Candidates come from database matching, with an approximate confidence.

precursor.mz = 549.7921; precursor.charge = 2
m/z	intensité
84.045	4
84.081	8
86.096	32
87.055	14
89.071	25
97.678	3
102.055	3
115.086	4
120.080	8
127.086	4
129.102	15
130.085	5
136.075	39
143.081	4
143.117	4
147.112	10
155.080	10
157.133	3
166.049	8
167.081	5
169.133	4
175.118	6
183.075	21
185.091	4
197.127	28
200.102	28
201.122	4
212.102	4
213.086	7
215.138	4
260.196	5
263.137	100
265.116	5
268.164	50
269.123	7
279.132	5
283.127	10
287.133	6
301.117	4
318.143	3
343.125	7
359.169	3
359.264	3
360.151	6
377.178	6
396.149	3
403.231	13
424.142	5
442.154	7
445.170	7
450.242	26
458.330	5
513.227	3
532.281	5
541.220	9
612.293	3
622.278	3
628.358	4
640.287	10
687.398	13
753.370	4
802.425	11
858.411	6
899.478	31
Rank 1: AQPDGGDVVLK
Confidence in the match: 99%
Next best: none
Modifications: none | Calculated mass: 1097.5717 Da | Precursor error: -1.9 ppm | Matched intensity: 33% | Bond coverage: 7 of 10 | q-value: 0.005 | Precursor neutral mass: 1097.570 Da | Stretches of unproven order: A1-Q2, G5-D7
Identified fragments:
84.045	immonium Q-NH3
84.081	immonium K-NH3
86.096	immonium L/I
129.102	y1-H2O
130.085	y1-NH3
147.112	y1
183.075	b2-NH3
200.102	b2
260.196	y2
359.264	y3
442.154	int. PDGGD
450.242	y9^2
458.330	y4
541.220	int. PDGGDV
687.398	y7
802.425	y8
899.478	y9

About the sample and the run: Protein digestion was performed with trypsin. Instrument: Q Exactive Plus; fragmentation: HCD.